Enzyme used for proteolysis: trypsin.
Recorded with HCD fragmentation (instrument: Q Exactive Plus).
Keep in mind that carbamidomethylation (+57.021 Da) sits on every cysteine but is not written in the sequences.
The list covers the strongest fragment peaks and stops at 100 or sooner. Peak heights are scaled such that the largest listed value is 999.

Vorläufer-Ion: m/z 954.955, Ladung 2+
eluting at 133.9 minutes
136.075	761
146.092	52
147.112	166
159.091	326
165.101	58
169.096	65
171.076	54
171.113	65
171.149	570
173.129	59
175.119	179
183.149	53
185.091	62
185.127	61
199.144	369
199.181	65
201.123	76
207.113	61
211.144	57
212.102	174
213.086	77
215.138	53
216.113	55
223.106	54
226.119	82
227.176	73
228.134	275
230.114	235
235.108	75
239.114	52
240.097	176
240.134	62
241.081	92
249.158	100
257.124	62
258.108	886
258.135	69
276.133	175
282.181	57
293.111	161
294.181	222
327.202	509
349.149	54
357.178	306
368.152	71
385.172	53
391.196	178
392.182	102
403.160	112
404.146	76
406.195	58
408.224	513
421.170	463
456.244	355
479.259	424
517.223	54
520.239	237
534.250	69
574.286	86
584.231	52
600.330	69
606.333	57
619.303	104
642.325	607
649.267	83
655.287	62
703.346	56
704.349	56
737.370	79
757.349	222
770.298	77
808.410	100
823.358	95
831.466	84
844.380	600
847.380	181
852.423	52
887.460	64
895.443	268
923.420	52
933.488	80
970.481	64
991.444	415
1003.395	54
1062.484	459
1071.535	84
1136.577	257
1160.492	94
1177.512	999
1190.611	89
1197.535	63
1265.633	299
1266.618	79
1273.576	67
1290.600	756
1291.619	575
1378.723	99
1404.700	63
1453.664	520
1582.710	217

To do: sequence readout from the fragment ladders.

Neutral precursor mass: 1907.895 Da, from m/z 954.955 at charge 2+.

Take water plus a proton (19.018) as the start and read the y series from the C-terminus:
y1 147.112: +128.094 = K
y2 294.181: +147.069 = F
y3 408.224: +114.043 = N
y4 479.259: +71.035 = A
y5 642.325: +163.066 = Y
y6 757.349: +115.024 = D
y7 844.380: +87.031 = S
y8 991.444: +147.064 = F
y9 1062.484: +71.040 = A
y10 1177.512: +115.028 = D
y11 1290.600: +113.088 = L/I
y12 1453.664: +163.064 = Y
y13 1582.710: +129.046 = E
Remaining mass between the last y ion and MH+: 326.19 = an unassigned stretch

b series read N-terminus first; origin at a proton (1.007):
b2 199.144: +198.137 = possibly V + V
b3 327.202: +128.058 = Q
b4 456.244: +129.042 = E
b5 619.303: +163.059 = Y

Putting the steps together: <198.137>QEYLDAFSDYANFK. This is not a full sequence. L stands for leucine or isoleucine, which have the same mass.

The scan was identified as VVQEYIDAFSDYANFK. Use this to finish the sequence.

198.137: VV, 198.137 by calculation
Calculated mass 1907.894 Da; observed 1907.895 Da.

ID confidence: 0.99
Fragment annotation:
136.075 immonium Y
147.112 y1
171.149 a2
199.144 b2
207.113 internal-FS-CO
228.134 internal-VQ
230.114 internal-QE-CO
235.108 internal-FS
240.097 internal-QE-H2O
258.108 internal-QE
293.111 internal-EY
294.181 y2
327.202 b3
349.149 internal-YAN
357.178 internal-VQE
391.196 y3-NH3
392.182 internal-YID
403.160 internal-QEY-H2O
406.195 internal-EYI
408.224 y3
421.170 internal-QEY
456.244 b4
479.259 y4
520.239 internal-VQEY
619.303 b5
642.325 y5
757.349 y6
844.380 y7
847.380 y14-NH3^2
991.444 y8
1062.484 y9
1160.492 y10-NH3
1177.512 y10
1273.576 y11-NH3
1290.600 y11
1453.664 y12
1582.710 y13